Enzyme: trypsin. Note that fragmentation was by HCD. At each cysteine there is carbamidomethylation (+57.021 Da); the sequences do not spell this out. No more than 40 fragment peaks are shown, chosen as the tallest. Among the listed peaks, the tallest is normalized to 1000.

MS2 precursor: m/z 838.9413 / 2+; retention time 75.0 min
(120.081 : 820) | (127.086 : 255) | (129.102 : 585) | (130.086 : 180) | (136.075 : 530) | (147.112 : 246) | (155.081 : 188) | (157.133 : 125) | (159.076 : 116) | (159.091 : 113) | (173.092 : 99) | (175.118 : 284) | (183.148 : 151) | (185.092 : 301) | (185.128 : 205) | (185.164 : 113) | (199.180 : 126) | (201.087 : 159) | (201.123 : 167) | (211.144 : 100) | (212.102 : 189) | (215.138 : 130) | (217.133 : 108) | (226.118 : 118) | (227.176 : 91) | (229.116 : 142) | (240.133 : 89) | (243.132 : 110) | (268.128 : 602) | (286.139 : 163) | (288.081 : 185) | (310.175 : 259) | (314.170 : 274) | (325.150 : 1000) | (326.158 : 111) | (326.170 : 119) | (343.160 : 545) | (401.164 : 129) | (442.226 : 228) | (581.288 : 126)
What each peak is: 129.102 y1-H2O | 130.086 y1-NH3 | 136.075 Imm-Y | 147.112 y1 | 155.081 int AT-H2O | 157.133 int LA-CO | 159.076 int TG | 173.092 int AT | 185.092 b2 | 185.128 int LA | 199.180 int II-CO | 201.087 int AE | 201.123 int ID-CO | 215.138 int EI-CO | 227.176 int II | 229.116 int ID | 243.132 int EI | 268.128 b3-H2O | 286.139 b3 | 288.081 int DGD | 310.175 y2 | 314.170 int LAE | 325.150 b4-H2O | 343.160 b4 | 401.164 int IDGD | 442.226 b5 | 581.288 y5
Proposed peptide: [+42.0106]-AATGVLAEIIDGDVYK, 0.90
PTMs: acetylation on the N-terminus
Monoisotopic mass: 1675.8669 Da
Matched intensity: 73%
Backbone bonds with an ion: 7 of 15
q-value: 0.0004
Residues the ladder does not order: A1-A2, L6-D11, G12-V14